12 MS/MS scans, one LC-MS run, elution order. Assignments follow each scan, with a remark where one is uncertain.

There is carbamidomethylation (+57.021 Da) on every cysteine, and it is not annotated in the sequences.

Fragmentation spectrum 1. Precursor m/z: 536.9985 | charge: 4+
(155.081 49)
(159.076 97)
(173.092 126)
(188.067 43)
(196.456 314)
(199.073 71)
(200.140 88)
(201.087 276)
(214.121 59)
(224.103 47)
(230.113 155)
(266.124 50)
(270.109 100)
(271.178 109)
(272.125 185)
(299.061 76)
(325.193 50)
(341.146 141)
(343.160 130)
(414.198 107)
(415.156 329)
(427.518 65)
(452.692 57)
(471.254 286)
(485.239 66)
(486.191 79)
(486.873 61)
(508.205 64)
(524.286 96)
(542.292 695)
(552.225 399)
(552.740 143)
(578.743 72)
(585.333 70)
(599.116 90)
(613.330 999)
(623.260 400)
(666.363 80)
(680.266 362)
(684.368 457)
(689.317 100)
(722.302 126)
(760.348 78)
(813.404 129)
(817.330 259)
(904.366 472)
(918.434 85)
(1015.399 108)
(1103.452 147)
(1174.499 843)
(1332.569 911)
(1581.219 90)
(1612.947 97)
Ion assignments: nothing assigned
Putative peptide: none found

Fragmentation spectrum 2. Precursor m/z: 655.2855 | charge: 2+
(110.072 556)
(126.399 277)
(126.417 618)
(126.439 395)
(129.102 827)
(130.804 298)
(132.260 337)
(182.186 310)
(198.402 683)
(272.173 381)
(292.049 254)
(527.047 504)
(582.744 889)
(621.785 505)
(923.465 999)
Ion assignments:
y1-H2O 129.102
Putative peptide: KYNCPEPGCGK
Confidence in the match: 0.60

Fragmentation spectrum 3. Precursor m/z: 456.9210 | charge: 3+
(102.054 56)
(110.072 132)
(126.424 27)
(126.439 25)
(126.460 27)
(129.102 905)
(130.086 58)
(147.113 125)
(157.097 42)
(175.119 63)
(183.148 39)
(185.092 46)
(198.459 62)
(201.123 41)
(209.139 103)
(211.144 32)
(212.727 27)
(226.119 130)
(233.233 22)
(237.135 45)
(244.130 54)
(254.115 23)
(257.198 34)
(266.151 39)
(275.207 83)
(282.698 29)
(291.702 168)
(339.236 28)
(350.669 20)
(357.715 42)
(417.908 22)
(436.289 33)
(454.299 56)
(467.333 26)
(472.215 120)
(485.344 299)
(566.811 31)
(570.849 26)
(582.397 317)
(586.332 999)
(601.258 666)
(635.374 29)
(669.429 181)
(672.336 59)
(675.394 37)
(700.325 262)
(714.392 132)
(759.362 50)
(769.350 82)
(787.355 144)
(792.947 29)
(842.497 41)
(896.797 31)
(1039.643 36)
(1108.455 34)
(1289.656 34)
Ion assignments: nothing assigned
Putative peptide: no confident match

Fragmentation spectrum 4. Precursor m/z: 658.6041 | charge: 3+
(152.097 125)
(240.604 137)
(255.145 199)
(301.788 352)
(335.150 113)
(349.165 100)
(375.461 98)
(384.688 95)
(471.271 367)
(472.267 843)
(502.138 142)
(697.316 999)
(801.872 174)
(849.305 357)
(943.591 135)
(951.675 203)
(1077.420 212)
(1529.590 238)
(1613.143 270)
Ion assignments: nothing assigned
Putative peptide: no reliable match

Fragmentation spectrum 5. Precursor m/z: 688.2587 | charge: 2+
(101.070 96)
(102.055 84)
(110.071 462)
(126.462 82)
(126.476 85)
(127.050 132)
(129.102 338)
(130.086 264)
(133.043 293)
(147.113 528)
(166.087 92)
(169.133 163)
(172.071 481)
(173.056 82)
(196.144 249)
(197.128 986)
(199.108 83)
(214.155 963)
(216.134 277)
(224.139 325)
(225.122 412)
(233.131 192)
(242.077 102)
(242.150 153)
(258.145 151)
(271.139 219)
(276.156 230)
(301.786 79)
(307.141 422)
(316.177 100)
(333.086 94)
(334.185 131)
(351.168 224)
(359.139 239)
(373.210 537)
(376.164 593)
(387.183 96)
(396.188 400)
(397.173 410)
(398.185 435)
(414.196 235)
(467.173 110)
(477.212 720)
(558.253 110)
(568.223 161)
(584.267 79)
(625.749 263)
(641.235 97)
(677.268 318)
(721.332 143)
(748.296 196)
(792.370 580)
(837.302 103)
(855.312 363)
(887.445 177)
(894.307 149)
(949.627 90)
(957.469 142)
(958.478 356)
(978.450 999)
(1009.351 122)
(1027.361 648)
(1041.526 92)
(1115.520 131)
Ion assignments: nothing assigned
Putative peptide: no reliable match

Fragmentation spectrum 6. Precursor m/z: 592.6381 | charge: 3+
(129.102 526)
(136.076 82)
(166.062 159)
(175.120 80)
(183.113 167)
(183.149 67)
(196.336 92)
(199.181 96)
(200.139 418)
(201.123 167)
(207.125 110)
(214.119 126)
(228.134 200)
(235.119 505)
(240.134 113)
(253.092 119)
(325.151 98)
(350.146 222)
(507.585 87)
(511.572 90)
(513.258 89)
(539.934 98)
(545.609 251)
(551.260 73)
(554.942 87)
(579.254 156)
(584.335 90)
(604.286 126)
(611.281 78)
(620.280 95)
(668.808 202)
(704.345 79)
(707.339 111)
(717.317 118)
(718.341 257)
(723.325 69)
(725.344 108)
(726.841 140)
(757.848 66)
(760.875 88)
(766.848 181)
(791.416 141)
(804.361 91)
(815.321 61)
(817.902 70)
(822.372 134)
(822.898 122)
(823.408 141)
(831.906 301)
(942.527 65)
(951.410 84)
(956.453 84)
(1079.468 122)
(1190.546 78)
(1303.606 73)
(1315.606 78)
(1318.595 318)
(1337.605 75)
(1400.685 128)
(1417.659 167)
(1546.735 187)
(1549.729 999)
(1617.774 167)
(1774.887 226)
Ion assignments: nothing assigned
Putative peptide: none found

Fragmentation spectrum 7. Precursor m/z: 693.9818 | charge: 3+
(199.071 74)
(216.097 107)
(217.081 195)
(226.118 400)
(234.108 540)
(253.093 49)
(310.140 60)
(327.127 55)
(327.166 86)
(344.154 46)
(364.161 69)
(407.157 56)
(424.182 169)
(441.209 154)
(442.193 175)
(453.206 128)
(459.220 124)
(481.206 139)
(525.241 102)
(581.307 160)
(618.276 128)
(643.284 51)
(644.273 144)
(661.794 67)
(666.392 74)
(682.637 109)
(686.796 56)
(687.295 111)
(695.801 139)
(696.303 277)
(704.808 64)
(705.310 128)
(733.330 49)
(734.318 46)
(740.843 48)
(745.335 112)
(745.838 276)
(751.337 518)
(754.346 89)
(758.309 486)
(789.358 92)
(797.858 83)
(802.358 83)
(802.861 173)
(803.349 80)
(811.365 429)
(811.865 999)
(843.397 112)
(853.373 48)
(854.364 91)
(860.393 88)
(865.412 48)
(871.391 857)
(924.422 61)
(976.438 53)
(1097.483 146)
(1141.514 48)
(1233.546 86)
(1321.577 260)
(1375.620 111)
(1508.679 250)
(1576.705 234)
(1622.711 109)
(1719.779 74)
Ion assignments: nothing assigned
Putative peptide: no reliable match

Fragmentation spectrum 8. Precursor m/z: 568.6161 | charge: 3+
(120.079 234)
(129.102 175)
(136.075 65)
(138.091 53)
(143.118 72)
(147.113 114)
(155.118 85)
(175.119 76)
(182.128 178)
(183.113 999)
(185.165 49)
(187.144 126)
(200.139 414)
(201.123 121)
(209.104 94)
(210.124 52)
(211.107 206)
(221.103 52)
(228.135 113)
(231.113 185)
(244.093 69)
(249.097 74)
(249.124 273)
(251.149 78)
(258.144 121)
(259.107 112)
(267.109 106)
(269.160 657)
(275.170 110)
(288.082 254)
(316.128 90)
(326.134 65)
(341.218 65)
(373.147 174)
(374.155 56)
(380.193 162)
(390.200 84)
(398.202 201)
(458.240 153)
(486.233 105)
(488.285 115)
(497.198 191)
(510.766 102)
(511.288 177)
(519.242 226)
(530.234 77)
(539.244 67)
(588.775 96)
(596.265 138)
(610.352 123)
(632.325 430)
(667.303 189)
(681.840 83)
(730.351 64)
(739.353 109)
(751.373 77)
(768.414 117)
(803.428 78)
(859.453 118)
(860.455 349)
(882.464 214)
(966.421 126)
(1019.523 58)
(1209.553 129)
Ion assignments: nothing assigned
Putative peptide: unknown

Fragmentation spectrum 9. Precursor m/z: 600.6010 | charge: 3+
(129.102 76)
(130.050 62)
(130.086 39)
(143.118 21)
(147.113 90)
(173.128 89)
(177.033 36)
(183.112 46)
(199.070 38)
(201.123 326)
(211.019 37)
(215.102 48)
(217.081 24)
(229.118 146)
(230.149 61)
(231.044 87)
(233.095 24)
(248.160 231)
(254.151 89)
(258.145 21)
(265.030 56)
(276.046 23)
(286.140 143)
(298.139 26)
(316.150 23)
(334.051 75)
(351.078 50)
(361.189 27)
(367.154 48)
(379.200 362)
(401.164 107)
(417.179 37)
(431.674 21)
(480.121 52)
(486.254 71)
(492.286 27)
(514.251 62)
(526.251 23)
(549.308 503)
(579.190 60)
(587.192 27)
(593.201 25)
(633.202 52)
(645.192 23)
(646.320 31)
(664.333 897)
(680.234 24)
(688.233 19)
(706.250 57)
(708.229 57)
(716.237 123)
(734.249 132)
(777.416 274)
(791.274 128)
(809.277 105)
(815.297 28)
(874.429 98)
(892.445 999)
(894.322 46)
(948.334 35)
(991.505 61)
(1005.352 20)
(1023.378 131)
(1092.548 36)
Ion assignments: nothing assigned
Putative peptide: unknown

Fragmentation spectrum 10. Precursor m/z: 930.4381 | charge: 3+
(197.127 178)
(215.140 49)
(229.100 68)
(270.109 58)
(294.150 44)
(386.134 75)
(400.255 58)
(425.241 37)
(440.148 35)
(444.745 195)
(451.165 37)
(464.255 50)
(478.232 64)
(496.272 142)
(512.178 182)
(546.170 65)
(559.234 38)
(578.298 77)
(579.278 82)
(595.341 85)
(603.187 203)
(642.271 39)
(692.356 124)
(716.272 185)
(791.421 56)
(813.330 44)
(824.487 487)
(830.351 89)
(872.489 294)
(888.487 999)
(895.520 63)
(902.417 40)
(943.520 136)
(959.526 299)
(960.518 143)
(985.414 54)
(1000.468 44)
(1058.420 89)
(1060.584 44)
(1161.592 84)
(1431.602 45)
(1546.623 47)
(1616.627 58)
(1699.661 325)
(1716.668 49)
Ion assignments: nothing assigned
Putative peptide: unidentified

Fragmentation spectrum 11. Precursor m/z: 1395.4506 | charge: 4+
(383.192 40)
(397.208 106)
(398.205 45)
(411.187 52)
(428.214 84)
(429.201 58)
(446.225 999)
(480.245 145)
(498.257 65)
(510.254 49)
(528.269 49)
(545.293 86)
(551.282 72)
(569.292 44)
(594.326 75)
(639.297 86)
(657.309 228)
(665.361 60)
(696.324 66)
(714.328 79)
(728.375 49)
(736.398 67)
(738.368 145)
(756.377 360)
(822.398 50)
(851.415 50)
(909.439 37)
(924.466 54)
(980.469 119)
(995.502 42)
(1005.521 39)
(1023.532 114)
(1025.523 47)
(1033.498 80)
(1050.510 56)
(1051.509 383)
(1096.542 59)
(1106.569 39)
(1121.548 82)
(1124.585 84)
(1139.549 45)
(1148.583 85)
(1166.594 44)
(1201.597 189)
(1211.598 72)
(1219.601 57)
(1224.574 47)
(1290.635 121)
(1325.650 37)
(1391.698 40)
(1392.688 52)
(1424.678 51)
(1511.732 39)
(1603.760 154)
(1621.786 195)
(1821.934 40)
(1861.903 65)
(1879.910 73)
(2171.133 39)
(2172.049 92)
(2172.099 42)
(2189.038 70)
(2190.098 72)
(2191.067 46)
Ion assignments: nothing assigned
Putative peptide: no confident match

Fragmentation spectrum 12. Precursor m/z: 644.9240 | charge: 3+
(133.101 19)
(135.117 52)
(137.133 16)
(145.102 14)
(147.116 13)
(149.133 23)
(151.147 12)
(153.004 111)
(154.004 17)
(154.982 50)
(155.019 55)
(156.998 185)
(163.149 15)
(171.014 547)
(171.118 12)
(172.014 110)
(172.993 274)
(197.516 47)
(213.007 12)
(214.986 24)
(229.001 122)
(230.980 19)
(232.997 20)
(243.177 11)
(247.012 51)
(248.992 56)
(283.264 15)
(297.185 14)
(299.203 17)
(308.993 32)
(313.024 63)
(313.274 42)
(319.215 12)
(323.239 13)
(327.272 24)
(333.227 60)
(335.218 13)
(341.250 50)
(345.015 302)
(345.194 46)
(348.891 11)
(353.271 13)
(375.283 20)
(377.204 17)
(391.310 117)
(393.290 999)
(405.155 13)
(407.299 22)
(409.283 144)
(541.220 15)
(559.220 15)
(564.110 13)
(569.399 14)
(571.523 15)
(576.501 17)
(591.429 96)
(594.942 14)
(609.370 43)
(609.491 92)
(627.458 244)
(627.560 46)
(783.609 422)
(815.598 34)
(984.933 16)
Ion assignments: nothing assigned
Putative peptide: unknown

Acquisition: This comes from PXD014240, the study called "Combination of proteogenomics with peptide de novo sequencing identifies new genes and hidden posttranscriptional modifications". Sample species: Sordaria macrospora. Proteolysis: trypsin.